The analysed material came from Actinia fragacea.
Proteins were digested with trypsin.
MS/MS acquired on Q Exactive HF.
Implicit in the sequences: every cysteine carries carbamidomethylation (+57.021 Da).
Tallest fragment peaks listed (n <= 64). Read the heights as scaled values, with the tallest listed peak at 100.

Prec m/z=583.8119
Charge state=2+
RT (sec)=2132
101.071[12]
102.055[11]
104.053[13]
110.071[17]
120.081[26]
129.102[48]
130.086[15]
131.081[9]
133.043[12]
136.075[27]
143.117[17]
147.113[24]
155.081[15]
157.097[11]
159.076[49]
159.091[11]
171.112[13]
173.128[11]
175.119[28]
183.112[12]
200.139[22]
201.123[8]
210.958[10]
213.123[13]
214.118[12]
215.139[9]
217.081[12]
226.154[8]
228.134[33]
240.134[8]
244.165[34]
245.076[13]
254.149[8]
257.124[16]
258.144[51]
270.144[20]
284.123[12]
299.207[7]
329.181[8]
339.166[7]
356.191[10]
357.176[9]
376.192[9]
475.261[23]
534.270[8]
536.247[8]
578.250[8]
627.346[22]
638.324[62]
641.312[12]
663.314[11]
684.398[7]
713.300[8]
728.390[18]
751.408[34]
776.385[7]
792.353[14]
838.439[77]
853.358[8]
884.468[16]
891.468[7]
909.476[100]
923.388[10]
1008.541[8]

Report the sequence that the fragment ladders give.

The precursor has m/z 583.8119 and charge 2+, which gives a neutral mass of 1165.609 Da.

y ions: C-terminus first, starting mass water plus a proton (19.018):
y1 175.119: +156.101 = R
y3 376.192: +201.073 = possibly N + S (order not shown)
y4 475.261: +99.069 = V
y5 638.324: +163.063 = Y
y6 751.408: +113.084 = L/I
y7 838.439: +87.031 = S
y8 909.476: +71.037 = A
y9 1008.541: +99.065 = V
Step from the last y ion to MH+: 158.08 = possibly A + S, or G + T (order not shown)

b series | from N-terminus | start H+ (1.007):
b2 159.076: +158.069 = possibly A + S, or G + T (order not shown)
b3 258.144: +99.068 = V
b4 329.181: +71.037 = A

The steps fix <gap 158.069>VASLYV<gap 201.073>R, where a mass stands for residues that they leave open. L is written for L/I.

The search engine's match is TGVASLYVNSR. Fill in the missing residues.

158.069 Da is TG, whose residues add up to 158.069.
201.073 Da is NS, whose residues add up to 201.075.
Peptide mass: 1165.609 Da (calculated).

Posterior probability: 99%
Peaks accounted for: 909.476 = y8, 838.439 = y7, 638.324 = y5, 258.144 = b3, 159.076 = b2, 129.102 = internal GV-28, 751.408 = y6, 228.134 = internal GVA, 175.119 = y1, 136.075 = imm. Y, 475.261 = y4, 143.117 = internal VA-28, 171.112 = internal VA, 183.112 = internal SL-18, 214.118 = internal VN, 173.128 = internal SL-28, 157.097 = internal GV, 376.192 = y3, 131.081 = a2, 201.123 = internal SL, 329.181 = b4, 240.134 = b3-18, 1008.541 = y9, 891.468 = y8-18